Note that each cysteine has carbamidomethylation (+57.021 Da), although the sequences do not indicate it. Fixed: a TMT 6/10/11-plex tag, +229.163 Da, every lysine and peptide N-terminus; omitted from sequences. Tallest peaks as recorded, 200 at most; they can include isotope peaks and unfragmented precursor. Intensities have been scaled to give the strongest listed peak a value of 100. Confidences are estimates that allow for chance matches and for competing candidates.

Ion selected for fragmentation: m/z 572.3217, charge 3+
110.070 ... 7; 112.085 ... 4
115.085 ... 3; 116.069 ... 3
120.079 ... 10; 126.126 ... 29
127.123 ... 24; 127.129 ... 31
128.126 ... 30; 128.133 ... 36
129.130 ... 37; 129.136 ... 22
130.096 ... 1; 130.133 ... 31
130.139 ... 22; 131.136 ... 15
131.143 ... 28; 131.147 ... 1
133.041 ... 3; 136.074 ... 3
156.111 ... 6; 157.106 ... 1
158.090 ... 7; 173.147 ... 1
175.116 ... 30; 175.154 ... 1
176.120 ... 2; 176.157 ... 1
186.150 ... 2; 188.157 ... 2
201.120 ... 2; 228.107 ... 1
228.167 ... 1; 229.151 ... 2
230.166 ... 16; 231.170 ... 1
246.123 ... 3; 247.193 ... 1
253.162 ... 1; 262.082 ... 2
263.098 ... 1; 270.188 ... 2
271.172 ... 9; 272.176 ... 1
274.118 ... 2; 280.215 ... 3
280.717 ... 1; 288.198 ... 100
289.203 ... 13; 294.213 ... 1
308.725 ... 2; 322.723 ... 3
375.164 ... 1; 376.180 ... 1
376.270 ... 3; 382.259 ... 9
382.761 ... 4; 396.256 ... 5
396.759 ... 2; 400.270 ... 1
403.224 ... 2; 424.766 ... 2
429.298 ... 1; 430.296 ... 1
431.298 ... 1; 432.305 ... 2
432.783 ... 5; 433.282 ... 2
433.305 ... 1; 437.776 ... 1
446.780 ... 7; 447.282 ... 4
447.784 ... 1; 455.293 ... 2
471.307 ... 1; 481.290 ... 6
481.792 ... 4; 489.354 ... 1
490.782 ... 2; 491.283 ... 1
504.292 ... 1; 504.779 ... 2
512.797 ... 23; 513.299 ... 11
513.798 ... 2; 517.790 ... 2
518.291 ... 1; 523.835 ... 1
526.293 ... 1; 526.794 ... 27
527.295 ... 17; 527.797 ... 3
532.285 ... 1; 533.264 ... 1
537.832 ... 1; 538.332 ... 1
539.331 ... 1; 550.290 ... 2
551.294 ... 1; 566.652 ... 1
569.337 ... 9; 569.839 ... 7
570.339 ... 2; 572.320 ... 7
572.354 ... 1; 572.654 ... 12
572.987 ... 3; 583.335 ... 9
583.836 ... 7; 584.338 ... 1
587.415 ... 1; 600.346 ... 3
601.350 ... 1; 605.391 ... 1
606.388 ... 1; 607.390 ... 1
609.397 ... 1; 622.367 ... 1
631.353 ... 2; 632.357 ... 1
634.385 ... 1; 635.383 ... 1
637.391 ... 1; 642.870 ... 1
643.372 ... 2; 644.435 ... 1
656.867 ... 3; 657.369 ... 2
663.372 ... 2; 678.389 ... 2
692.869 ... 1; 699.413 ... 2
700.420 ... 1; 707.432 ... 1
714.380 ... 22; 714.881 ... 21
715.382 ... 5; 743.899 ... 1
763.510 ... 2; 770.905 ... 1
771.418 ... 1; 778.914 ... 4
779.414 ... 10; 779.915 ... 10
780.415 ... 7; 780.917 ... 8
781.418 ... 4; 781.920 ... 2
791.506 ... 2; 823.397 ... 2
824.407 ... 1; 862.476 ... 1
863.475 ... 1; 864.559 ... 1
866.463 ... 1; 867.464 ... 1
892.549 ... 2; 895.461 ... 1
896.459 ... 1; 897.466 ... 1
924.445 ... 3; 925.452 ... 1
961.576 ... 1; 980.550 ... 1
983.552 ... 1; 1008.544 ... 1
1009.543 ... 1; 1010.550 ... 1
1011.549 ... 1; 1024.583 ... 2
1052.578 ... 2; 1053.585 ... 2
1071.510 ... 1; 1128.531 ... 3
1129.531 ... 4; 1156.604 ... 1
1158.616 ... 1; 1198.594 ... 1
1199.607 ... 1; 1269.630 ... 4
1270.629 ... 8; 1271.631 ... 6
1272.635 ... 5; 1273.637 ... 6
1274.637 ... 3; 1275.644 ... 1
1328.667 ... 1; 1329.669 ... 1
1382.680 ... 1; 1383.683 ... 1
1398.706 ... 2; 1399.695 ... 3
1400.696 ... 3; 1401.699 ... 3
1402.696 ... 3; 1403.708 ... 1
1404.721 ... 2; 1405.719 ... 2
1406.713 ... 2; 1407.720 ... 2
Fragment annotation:
- 175.12: y1 +R
- 288.20: y2 +L
- 403.22: y3 +D
- 550.29: y4 +F
- 663.37: y5 +I
- 823.40: y6 +C
- 924.45: y7 +T
- 1071.51: y8 +F
- 1128.53: y9 +G
- 587.42: b1 +K
- 294.21: b1^2
- 644.44: b2 +G
- 322.72: b2^2
- 791.51: b3 +F
- 396.26: b3^2
- 892.55: b4 +T
- 446.78: b4^2
- 1052.58: b5 +C
- 526.79: b5^2
- 583.34: b6^2 +I
- 656.87: b7^2 +F
- 714.38: b8^2 +D
- 157.11: y1-H2O
- 158.09: y1-NH3
- 270.19: y2-H2O
- 271.17: y2-NH3
- 532.29: y4-H2O
- 533.26: y4-NH3
- 437.78: b4-H2O^2
- 517.79: b5-H2O^2
- 763.51: a3
- 864.56: a4
- 1024.58: a5
- 572.32: precursor^3
- 246.12: int. CI-CO
- 262.08: int. TC
- 263.10: int. FD
- 274.12: int. CI
- 375.16: int. TCI
- 376.18: int. IFD
- 112.09: immonium R-NH3
- 120.08: immonium F
- 133.04: immonium C(cam)
- 230.17: cleaved tag
- 126.13: reporter ion
- 127.12: reporter ion
- 127.13: reporter ion
- 128.13: reporter ion
- 128.13: reporter ion
- 129.13: reporter ion
- 129.14: reporter ion
- 130.13: reporter ion
- 130.14: reporter ion
- 131.14: reporter ion
- 131.14: reporter ion
- 131.15: reporter ion
- 176.12: y1 isotope
- 231.17: cleaved tag isotope
- 272.18: y2-NH3 isotope
- 289.20: y2 isotope
- 396.76: b3^2 isotope
- 447.28: b4^2 isotope
- 447.78: b4^2 2nd isotope
- 518.29: b5-H2O^2 isotope
- 527.30: b5^2 isotope
- 527.80: b5^2 2nd isotope
- 551.29: y4 isotope
- 572.65: precursor^3 isotope
- 572.99: precursor^3 2nd isotope
- 583.84: b6^2 isotope
- 584.34: b6^2 2nd isotope
- 657.37: b7^2 isotope
- 714.88: b8^2 isotope
- 715.38: b8^2 2nd isotope
- 824.41: y6 isotope
- 925.45: y7 isotope
- 1053.59: b5 isotope
- 1129.53: y9 isotope
Sequences that fit:
1. KGFTCIFDLR, 99%
Monoisotopic mass: 1713.9642 Da
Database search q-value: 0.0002
Protein match: DmX-like protein 1 (Dmxl1, Q6PNC0)
Protein positions: 2893-2902
Organism: Mus musculus
Precursor neutral mass: 1713.943 Da
Stretches of unproven order: none

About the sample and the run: The sample was prepared from Mus musculus. Conditions of this sample: run type: fraction series; material: striatum; mixed conditions: vehicle + L-dopa and sitagliptin + L-dopa; fraction: fraction 07. Cleavage enzyme: trypsin. The spectra come from Orbitrap Exploris 240, and fragmentation was by HCD.